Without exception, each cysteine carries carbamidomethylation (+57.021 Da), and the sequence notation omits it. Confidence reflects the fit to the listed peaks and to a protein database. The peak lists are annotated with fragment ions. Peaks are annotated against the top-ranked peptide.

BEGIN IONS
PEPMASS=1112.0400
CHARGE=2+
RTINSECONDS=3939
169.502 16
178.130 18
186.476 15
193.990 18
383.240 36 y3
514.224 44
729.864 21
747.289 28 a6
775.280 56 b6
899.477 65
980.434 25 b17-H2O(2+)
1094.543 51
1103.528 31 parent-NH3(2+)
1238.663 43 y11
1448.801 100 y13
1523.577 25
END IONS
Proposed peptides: {"ECFSNHPLGMNQLQALHVK": "tentative, 60%"}

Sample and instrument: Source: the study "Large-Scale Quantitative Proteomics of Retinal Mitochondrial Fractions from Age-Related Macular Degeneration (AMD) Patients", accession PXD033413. Derived from Homo sapiens. Experimental condition: material: retinal pigment epithelium, organelle-enriched fraction; clinical group: early AMD (Minnesota Grading System stage 2). Proteolysis was carried out with trypsin. Measured on Orbitrap Fusion Lumos.